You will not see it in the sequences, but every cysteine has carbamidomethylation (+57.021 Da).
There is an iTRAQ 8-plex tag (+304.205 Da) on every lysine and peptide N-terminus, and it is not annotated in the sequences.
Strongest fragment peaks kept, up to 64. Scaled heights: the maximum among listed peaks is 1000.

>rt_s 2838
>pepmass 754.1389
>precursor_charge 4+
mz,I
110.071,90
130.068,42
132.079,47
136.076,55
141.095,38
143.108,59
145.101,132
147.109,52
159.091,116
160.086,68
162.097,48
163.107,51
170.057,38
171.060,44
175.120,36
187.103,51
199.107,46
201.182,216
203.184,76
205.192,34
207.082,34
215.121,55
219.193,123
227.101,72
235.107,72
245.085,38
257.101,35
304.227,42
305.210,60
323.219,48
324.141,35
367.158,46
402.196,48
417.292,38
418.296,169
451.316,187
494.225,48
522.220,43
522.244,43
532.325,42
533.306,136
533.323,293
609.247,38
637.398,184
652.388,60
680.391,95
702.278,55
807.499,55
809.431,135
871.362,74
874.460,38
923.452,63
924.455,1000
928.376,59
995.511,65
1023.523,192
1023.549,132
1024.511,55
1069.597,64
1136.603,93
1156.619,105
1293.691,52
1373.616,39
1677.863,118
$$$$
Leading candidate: IDFEDVIAEPEGTHSFDGIWK (99%)
Molecular formula: C124[13C]14H205N31[15N]2O42 | Precursor error: -2.2 ppm | Explained intensity: 56% | Bond coverage: 14 of 20 | Taxon: Mus musculus | Measured neutral mass: 3012.526 Da | Order taken from the database: A8-E9, P10-T13, F16-D17, G18-I19
Peak assignments: Imm-H 110.071; Imm-W 159.091; internal EP-CO 199.107; internal EP 227.101; internal SF 235.107; whole tag 305.210; b_1 418.296; y_1 451.316; b_2 533.323; y_2 637.398; a_3 652.388; b_3 680.391; y_4 807.499; b_4 809.431; b_5 924.455; b_6 1023.523; y_6 1069.597; b_7 1136.603; y_7 1156.619; y_8 1293.691; y_12 1677.863

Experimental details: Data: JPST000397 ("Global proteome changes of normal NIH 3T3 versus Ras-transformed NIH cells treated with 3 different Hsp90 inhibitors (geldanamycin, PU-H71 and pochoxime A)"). organism=Mus musculus. Sample conditions: material: cultured fibroblast cells; time: 24 h treatment; medium: DMEM with 10% fetal bovine serum; mixed in run: normal NIH-3T3 and Ras-transformed NIH-3T3 cells treated with vehicle (DMSO), geldanamycin, PU-H71 or pochoxime A. Protease: trypsin. MS instrument: TripleTOF 5600.